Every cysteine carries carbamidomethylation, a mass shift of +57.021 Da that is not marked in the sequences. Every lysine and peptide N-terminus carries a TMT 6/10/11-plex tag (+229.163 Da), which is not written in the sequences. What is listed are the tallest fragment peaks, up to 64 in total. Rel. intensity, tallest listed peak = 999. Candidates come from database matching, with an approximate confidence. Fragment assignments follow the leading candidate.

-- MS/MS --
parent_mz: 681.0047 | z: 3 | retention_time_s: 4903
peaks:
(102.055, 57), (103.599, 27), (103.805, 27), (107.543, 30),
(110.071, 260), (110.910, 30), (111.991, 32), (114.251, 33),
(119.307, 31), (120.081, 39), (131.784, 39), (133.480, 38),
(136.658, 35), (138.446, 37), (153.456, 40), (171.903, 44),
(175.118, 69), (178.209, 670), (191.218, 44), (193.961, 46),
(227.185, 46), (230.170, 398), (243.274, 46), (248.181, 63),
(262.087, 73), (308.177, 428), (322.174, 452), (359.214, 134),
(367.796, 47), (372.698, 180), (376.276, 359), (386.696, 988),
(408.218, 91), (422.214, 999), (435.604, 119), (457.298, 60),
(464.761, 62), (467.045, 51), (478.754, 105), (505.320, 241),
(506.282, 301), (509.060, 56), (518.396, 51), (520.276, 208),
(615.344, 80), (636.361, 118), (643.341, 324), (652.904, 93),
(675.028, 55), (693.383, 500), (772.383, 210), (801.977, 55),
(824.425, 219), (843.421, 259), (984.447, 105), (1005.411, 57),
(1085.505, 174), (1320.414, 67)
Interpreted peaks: y1 +K 376.28, y2 +Q[Deamidated] 505.32, y3 +M 636.36, y4 +G 693.38, y5 +M 824.43, y6 +C 984.45, y7 +T 1085.51, b1 +E 359.21, b2 +F 506.28, b3 +H 643.34, b3++ 322.17, b4 +E 772.38, b4++ 386.70, b5 +A 843.42, b5++ 422.21, b6++ +I 478.75, b7-H2O++ 520.28, a3 615.34, internal TC 262.09, immonium E 102.06, immonium H 110.07, immonium F 120.08, intact tag 230.17
Putative peptide: EFHEAITCMGMQ[Deamidated]K
Match probability: 0.99
Precursor mass error: +1.9 ppm; Backbone bonds with an ion: 12 of 12; Observed mass: 2039.992 Da

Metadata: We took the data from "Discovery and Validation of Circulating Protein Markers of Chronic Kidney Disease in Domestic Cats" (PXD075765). This one is from Felis catus. Digestion of the proteins employed trypsin. Instrument: Orbitrap Fusion Lumos.